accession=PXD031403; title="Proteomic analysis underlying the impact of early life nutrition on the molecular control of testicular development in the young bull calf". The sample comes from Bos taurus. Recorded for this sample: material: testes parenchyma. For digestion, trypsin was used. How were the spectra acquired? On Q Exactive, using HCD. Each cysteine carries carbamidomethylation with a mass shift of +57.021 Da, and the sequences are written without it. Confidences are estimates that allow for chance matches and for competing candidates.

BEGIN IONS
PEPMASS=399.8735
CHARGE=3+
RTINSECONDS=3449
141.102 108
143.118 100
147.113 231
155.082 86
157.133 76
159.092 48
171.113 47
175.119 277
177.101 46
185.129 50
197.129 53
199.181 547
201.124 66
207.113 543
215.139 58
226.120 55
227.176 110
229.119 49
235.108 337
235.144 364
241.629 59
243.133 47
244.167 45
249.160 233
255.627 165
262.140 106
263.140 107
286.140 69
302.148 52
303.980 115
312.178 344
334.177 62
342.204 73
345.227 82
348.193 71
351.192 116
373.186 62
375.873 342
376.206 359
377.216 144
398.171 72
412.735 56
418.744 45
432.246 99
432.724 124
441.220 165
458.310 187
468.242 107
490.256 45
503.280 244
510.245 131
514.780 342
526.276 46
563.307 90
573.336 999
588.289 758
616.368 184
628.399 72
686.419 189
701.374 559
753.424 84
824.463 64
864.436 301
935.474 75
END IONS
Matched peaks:
y1: 175.119
a2: 235.144
b2: 263.140
y2: 312.178
b3: 334.177
internal AYI: 348.193
y5^2: 351.192
internal YAY: 398.171
y6^2: 432.724
y3: 441.220
y7^2: 468.242
y4: 588.289
y5: 701.374
y6: 864.436
y7: 935.474
Assignment: VYAYIFEHR
Estimated probability: 0.99
Modified residues: none; Formula: C58H80N14O14; Precursor mass error: +0.7 ppm; Share of listed intensity explained: 32%; Bonds covered: 7 of 8; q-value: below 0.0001; Source protein: Acetylcholinesterase (ACHE, P23795); Location: 455-463; Observed mass: 1196.599 Da